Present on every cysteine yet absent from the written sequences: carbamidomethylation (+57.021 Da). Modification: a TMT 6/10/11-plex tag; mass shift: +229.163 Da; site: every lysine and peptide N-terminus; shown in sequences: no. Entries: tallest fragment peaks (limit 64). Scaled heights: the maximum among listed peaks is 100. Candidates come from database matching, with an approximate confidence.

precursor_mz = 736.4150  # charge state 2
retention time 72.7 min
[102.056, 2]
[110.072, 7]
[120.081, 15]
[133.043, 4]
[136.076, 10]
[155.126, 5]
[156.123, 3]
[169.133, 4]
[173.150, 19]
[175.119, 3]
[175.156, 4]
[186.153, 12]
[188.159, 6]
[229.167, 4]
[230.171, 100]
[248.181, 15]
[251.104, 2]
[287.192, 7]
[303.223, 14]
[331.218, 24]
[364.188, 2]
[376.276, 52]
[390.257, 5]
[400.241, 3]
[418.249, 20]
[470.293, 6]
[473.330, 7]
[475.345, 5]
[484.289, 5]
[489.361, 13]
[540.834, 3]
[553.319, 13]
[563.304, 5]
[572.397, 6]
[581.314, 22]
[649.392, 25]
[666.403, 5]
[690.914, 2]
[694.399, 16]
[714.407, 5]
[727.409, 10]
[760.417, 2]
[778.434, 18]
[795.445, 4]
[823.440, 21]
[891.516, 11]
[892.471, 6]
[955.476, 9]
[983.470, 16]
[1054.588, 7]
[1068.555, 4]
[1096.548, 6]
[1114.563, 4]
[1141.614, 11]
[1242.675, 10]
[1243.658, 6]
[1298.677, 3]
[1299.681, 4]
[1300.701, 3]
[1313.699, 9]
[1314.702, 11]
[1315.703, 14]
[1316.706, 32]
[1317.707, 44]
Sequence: TSYLECIK
Confidence in the match: near certain
Other contenders: n/a
Mods: only the fixed ones; Formula: C60[13C]8H112N12[15N]2O19S; Intensity explained: 61%; Measured neutral mass: 1470.815 Da; Residues the ladder does not order: none
Peak labels: imm E = 102.056, imm C(cam) = 133.043, imm Y = 136.076, tag ion = 230.171, int. SY = 251.104, a1 = 303.223, b1 = 331.218, int. SYL = 364.188, y1 = 376.276, a2 = 390.257, b2-H2O = 400.241, b2 = 418.249, y2 = 489.361, a3 = 553.319, b3-H2O = 563.304, b3 = 581.314, y3 = 649.392, a4 = 666.403, b4 = 694.399, parent-H2O++ = 727.409, y4-H2O = 760.417, y4 = 778.434, a5 = 795.445, b5 = 823.440, y5 = 891.516, a6 = 955.476, b6 = 983.470, y6 = 1054.588, a7 = 1068.555, b7 = 1096.548, y7 = 1141.614

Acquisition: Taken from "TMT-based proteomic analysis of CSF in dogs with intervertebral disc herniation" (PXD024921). Derived from Canis lupus familiaris. Sample details: material: cerebrospinal fluid; multiplexed groups: intervertebral disc herniation and healthy control, with pooled internal standard. The proteins underwent trypsin digestion. The mass spectrometer used for acquisition was Q Exactive Plus.